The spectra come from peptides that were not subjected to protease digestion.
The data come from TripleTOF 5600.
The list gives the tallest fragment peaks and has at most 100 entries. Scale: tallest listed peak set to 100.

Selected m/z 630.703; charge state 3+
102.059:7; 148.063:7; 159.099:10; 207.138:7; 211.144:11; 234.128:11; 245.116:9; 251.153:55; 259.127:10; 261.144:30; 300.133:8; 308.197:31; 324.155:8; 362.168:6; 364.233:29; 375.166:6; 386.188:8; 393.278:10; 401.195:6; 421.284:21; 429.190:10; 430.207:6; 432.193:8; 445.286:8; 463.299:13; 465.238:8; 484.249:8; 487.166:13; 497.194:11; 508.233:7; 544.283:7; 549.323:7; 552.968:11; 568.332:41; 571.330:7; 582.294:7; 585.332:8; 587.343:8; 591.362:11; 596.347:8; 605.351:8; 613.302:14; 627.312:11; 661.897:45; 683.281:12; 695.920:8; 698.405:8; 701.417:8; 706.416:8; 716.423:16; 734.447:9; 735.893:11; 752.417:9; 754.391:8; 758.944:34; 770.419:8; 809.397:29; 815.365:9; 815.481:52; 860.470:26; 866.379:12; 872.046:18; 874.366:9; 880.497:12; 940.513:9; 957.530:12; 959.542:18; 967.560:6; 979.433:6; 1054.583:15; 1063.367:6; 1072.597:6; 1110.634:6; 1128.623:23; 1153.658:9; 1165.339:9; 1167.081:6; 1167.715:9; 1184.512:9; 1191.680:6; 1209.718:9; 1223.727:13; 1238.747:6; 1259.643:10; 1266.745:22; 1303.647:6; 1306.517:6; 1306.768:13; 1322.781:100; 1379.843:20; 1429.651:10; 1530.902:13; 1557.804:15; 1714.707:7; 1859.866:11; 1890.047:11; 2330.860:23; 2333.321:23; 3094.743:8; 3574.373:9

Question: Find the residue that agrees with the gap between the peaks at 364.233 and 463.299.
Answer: For a gap of 99.066, the match is valine (V), with residue mass 99.068.

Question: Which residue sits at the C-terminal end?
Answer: E (glutamate).

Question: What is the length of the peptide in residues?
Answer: Peptide length = 17 residues.

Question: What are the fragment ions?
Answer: y1 at 148.063, y2 at 261.144, y5 at 568.332, b2 at 251.153, b3 at 364.233, b4 at 463.299, b7 at 752.417, b10 at 1110.634, b11^2+ at 605.351, b12 at 1322.781, b12^2+ at 661.897, b14^2+ at 758.944, b15^2+ at 815.481, y16-17^2+ at 880.497, b4-18 at 445.286, b11-18 at 1191.680, b11-18^2+ at 596.347, b13-18^2+ at 701.417, int(IPP) at 308.197, int(IPPL) at 421.284

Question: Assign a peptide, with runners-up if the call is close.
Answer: LHLVSTTKTEVIPPLIE
Conf.: very high, 99%
Not ruled out: none

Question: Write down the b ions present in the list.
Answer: b2, b3, b4, b7, b10, b11, b12, b14 and b15.